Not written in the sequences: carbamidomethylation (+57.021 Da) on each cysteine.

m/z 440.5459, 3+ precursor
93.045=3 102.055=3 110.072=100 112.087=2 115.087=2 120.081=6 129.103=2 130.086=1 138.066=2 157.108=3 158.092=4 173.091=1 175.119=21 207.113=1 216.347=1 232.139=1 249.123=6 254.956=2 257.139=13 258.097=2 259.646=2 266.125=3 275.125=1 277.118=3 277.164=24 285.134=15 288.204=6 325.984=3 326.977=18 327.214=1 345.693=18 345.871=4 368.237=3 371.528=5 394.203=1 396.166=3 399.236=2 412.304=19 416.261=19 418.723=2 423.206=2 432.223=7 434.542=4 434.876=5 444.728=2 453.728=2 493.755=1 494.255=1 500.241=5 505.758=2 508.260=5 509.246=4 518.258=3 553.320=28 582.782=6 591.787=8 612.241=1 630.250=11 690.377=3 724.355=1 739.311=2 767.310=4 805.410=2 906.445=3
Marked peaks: 175.119 (y_1 +R) | 288.204 (y_2 +I) | 416.261 (y_3 +Q) | 553.320 (y_4 +H) | 277.164 (y_4^2) | 690.377 (y_5 +H) | 345.693 (y_5^2) | 805.410 (y_6 +D) | 906.445 (y_7 +T) | 453.728 (y_7^2) | 518.258 (y_8^2 +E) | 591.787 (y_9^2 +F) | 285.134 (b_2 +HF) | 630.250 (b_5 +ETD) | 767.310 (b_6 +H) | 157.108 (y_1-H2O) | 158.092 (y_1-NH3) | 399.236 (y_3-NH3) | 394.203 (y_6-H2O^2) | 444.728 (y_7-H2O^2) | 509.246 (y_8-H2O^2) | 582.782 (y_9-H2O^2) | 396.166 (b_3-H2O) | 612.241 (b_5-H2O) | 257.139 (a_2) | 739.311 (a_6) | 434.542 (prec-H2O^3) | 434.876 (prec-NH3^3) | 249.123 (internal-FE-CO) | 266.125 (internal-HQ) | 275.125 (internal-HH) | 277.118 (internal-FE) | 102.055 (imm. E) | 110.072 (imm. H) | 112.087 (imm. R-NH3) | 120.081 (imm. F)
Putative IDs:
1. HFETDHHQIR	almost certain
Theoretical neutral mass: 1318.6167 Da; Error: -0.6 ppm; Share of listed intensity explained: 77%; Organism: Frankia alni; Residues the ladder does not order: none

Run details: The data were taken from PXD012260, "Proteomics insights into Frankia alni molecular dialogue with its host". The sample is from Frankia alni ACN14a. Sample conditions: strain: ACN14a. enzyme=trypsin. Data acquired on Q Exactive.